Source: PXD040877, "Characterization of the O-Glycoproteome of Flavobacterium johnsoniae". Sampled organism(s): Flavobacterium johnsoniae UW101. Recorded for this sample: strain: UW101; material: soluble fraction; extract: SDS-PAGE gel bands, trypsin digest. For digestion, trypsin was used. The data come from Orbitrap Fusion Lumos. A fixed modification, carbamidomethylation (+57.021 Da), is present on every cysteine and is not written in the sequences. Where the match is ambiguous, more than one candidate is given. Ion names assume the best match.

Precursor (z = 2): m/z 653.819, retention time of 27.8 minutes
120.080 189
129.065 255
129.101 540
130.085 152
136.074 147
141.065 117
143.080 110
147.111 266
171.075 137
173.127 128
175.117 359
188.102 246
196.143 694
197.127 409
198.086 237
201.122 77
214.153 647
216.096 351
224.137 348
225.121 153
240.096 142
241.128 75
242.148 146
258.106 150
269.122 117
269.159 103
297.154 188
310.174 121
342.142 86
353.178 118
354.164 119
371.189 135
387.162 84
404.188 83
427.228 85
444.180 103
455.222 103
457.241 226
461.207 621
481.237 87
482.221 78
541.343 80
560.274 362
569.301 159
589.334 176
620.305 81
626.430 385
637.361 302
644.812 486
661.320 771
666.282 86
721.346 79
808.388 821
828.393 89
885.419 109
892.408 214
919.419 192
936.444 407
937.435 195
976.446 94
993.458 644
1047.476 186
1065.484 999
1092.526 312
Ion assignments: 120.080 -> imm. F; 173.127 -> internal-TV-CO; 175.117 -> y1; 201.122 -> internal-TV; 214.153 -> a2; 224.137 -> b2-H2O; 225.121 -> b2-NH3; 240.096 -> internal-EQ-H2O; 242.148 -> b2; 258.106 -> internal-EQ; 353.178 -> b3-H2O; 354.164 -> b3-NH3; 371.189 -> b3; 387.162 -> y3-NH3; 404.188 -> y3; 444.180 -> y4-NH3; 461.207 -> y4; 481.237 -> b4-H2O; 482.221 -> b4-NH3; 560.274 -> y5; 644.812 -> precursor-H2O(2+); 661.320 -> y6; 808.388 -> y7; 919.419 -> y8-NH3; 936.444 -> y8; 1047.476 -> y9-H2O; 1065.484 -> y9
What it could be:
1) QIEQFTVGNDR (0.99)
Modifications: none | Elemental formula: C55H87N17O20 | Calculated monoisotopic mass: 1305.6313 Da | Cleavages seen: 8 of 10 | Protein match: Argininosuccinate lyase (argH, A5FED6) | Taxon: Flavobacterium johnsoniae | Measured neutral mass: 1305.623 Da | Order taken from the database: Q1-I2, N9-D10